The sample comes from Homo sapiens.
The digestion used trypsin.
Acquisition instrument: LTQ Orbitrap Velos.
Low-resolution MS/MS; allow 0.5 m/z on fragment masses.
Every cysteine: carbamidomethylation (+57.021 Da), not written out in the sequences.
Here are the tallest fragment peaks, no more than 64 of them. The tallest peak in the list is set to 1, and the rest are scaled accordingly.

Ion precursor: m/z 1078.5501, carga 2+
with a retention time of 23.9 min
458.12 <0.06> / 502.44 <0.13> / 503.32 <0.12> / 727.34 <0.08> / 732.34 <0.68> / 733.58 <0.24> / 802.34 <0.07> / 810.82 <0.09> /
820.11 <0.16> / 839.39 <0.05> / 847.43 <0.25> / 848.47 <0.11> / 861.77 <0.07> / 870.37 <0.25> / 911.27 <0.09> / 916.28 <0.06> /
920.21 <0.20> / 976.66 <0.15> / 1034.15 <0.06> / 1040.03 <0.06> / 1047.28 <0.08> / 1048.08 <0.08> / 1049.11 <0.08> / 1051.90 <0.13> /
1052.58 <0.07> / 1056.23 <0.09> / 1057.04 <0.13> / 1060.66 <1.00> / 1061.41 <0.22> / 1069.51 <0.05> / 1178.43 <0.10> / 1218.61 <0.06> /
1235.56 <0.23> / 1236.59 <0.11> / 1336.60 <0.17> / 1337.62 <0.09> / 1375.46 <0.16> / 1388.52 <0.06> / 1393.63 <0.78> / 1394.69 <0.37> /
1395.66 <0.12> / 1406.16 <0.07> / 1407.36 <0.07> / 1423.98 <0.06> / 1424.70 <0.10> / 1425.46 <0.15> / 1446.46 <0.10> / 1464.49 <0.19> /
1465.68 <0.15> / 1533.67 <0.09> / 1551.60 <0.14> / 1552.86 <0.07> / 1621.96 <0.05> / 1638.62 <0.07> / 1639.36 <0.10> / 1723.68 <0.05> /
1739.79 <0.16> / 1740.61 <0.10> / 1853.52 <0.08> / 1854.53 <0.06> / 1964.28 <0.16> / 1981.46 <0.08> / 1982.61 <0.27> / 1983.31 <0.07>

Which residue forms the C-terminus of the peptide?
The residue is arginine (R).

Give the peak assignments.
y_4 = 502.44, y_6 = 732.34, y_7 = 847.43, y_10 = 1178.43, y_11 = 1235.56, y_12 = 1336.60, y_13 = 1393.63, y_15 = 1551.60, y_16 = 1638.62, y_16 2+ = 820.11, y_17 = 1739.79, y_17 2+ = 870.37, y_18 2+ = 920.21, y_19 2+ = 976.66, b_15 = 1424.70, y_11-NH3 = 1218.61, y_15-H2O = 1533.67, y_16-H2O 2+ = 810.82, b_9-H2O = 802.34, p-H2O 2+ = 1069.51, y_7 isotope = 848.47, y_11 isotope = 1236.59, y_12 isotope = 1337.62, y_13 isotope = 1394.69, y_17 isotope = 1740.61

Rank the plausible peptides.
FGIVTSSAGTGTTEDTEAKKR - confident

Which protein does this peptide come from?
SAP domain-containing ribonucleoprotein (SARNP, P82979), residues 181 to 201.

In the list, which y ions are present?
y4, y6, y7, y10, y11, y12, y13, y15, y16, y17, y18 and y19.